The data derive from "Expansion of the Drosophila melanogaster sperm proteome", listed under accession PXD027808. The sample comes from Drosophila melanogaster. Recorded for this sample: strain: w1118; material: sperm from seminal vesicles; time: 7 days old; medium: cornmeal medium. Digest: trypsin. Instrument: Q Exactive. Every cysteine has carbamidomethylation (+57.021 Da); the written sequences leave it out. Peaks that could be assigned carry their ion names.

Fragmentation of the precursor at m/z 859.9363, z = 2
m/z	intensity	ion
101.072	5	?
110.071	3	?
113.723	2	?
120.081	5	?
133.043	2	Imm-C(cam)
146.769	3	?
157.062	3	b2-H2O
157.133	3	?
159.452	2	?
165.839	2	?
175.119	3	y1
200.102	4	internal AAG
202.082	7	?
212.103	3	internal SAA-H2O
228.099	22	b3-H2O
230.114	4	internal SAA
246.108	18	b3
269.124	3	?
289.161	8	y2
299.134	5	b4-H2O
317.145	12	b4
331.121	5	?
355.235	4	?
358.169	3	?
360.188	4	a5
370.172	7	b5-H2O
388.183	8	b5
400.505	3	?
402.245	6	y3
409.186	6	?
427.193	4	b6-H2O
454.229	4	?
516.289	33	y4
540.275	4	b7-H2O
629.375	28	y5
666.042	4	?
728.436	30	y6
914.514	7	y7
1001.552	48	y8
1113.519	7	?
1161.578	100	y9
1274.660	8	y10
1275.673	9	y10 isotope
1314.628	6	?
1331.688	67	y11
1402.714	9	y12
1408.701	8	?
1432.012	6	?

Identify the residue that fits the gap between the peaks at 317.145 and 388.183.
The residue mass of alanine (A) is 71.037, which matches the gap of 71.038.

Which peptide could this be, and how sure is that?
1. SSAAAGLCSWVININR (prob. 0.99)

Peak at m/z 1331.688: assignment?
m/z 1331.688 represents y11, namely the last 11 residues (GLCSWVININR), charge 1+.

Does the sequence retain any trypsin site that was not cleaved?
No missed cleavages.

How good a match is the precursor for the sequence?
Calculated m/z: 859.9358; error: +0.6 ppm.

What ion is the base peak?
The peak at m/z 1161.578 is y9: the last 9 residues (CSWVININR), charge 1+.